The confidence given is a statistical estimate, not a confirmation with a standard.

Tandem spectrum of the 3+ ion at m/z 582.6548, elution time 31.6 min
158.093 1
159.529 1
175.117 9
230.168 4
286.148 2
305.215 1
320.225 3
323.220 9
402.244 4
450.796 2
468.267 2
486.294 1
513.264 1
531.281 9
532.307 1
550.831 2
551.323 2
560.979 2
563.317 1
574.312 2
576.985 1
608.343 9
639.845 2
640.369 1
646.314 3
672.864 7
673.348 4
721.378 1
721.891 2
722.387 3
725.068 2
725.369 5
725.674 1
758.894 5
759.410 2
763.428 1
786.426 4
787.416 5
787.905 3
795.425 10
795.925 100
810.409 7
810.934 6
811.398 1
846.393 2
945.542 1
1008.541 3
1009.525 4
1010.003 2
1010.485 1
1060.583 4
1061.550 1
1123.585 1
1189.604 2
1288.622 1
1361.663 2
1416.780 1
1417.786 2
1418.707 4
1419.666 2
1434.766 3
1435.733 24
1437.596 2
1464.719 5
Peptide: [TMTpro]-YK[TMTpro]AEDEVQR, probability 0.99
Calculated monoisotopic mass: 1744.9605 Da
Precursor error: -10.3 ppm
Matched intensity: 20%
Backbone bonds with an ion: 7 of 8
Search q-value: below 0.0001
Order not fixed by the main ion series: A3-E4
Peak annotations: 158.093 = y1-NH3, 175.117 = y1, 286.148 = y2-NH3, 305.215 = whole tag, 402.244 = y3, 450.796 = b2^2, 468.267 = b1, 531.281 = y4, 550.831 = b4^2, 576.985 = precursor-NH3^3, 608.343 = b5^2, 639.845 = y8^2, 646.314 = y5, 672.864 = b6^2, 722.387 = b7^2, 786.426 = b8^2, 846.393 = y7

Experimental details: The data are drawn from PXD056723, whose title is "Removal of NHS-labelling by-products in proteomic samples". The study covers Homo sapiens and Bos taurus. The study develops a post-labelling treatment to reverse over-labelling of serine, threonine and tyrosine residues by NHS-ester isobaric (TMT) reagents, aiming to improve identification and quantitation. A BSA/casein digest was treated with methanol, ammonium hydroxide, hydroxylamine or methylamine, and TMTpro-labelled Expi293 human cell peptides were quenched with Tris, hydroxylamine or methylamine, then pooled and phospho-enriched to test compatibility with phosphopeptides. Sample conditions: strain: Expi293; material: cell line tryptic peptides; treatment: Tris quench. Enzyme: trypsin. Acquisition: HCD on Orbitrap Ascend.